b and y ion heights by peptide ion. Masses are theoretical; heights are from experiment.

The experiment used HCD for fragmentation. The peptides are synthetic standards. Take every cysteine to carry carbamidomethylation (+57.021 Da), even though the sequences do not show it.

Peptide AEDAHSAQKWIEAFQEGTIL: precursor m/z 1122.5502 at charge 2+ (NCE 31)
<pre>
- (201.087,9) b2
- (245.186,23) y2
- (316.114,19) b3
- (387.151,4) b4
- (524.210,76) b5
- (532.298,20) y5
- (562.760,3) b10++
- (611.242,54) b6
- (619.302,7) b11++
- (660.356,22) y6
- (682.279,43) b7
- (683.823,14) b12++
- (719.341,32) b13++
- (792.876,44) b14++
- (810.338,100) b8
- (856.905,70) b15++
- (921.426,76) b16++
- (938.433,55) b9
- (949.937,41) b17++
- (1000.461,76) b18++
- (1057.003,24) b19++
- (1124.512,32) b10
- (1237.596,93) b11
- (1366.639,49) b12
- (1437.676,43) b13
- (1584.744,38) b14
</pre>

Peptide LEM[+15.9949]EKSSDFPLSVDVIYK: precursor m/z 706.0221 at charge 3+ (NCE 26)
<pre>
- (147.113,5) y1
- (243.134,13) b2
- (310.176,9) y2
- (390.169,3) b3
- (411.189,1) b7++
- (412.232,1) y7++
- (423.260,4) y3
- (468.703,11) b8++
- (468.774,1) y8++
- (517.300,100) y9++
- (519.212,6) b4
- (522.329,6) y4
- (542.237,20) b9++
- (590.763,25) b10++
- (590.834,6) y10++
- (637.356,14) y5
- (647.305,9) b11++
- (647.307,9) b5
- (690.821,4) b12++
- (734.339,2) b6
- (736.424,18) y6
- (797.869,3) b14++
- (799.427,1) y14++
- (821.371,2) b7
- (823.456,79) y7
- (847.403,2) b15++
- (863.949,3) y15++
- (903.945,1) b16++
- (936.398,14) b8
- (936.540,27) y8
- (1001.988,3) y17++
- (1033.593,37) y9
- (1083.466,45) b9
- (1180.661,1) y10
- (1293.603,1) b11
</pre>

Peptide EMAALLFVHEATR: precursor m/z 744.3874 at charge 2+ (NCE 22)
<pre>
- (175.119,6) y1
- (261.090,6) b2
- (276.167,5) y2
- (332.127,7) b3
- (347.204,14) y3
- (403.165,24) b4
- (476.246,22) y4
- (516.249,41) b5
- (578.827,17) y10++
- (613.305,47) y5
- (614.346,41) y11++
- (629.333,42) b6
- (712.374,51) y6
- (776.401,21) b7
- (859.442,100) y7
- (875.470,8) b8
- (972.526,87) y8
- (1012.528,7) b9
- (1085.610,29) y9
- (1156.647,8) y10
- (1227.684,7) y11
- (1358.725,32) y12
</pre>